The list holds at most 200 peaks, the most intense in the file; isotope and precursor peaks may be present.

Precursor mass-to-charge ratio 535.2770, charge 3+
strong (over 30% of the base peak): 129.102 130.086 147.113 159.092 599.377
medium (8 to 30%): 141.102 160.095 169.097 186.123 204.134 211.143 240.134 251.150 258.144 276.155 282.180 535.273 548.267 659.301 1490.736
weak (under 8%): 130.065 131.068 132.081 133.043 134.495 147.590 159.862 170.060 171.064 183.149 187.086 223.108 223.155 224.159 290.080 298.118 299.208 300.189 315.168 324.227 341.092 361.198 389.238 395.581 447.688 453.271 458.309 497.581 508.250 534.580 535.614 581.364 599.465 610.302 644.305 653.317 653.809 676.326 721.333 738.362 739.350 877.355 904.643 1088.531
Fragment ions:
147.113,y1
276.155,y2
389.238,y3
599.377,y5
300.189,y5++
653.317,y10++
299.208,b2
877.355,b6
129.102,y1-H2O
130.086,y1-NH3
258.144,y2-H2O
581.364,y5-H2O
644.305,y10-H2O++
282.180,b2-NH3
141.102,b2-H2O++
324.227,internal-PLL
453.271,internal-PLLE
133.043,imm(C(cam))
Proposed peptide: [+57.0215]-LKEC[+57.0215]C[+57.0215]EKPLLEK
Match confidence: likely, 70%
Alternatives: LK[+57.0215]EC[+57.0215]C[+57.0215]EKPLLEK [unlikely, 20%]
Protein match: Albumin (ALB, P02768)
Location: 299-310
Taxon: Homo sapiens
Neutral mass: 1602.809 Da

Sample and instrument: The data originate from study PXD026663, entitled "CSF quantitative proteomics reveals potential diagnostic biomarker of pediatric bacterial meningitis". The sample material stems from Homo sapiens. CSF 50 ul, RapigestSF denaturation, DTT reduction, IAM alkylation, overnight trypsin digestion, desalting; nanoLC (EASY-nLC 1000) Q Exactive Plus, 120 min gradient, DDA HCD. Recorded for this sample: material: cerebrospinal fluid. The proteins were cleaved with trypsin. Fragments with a clear isotope pattern were recalculated as singly charged ions.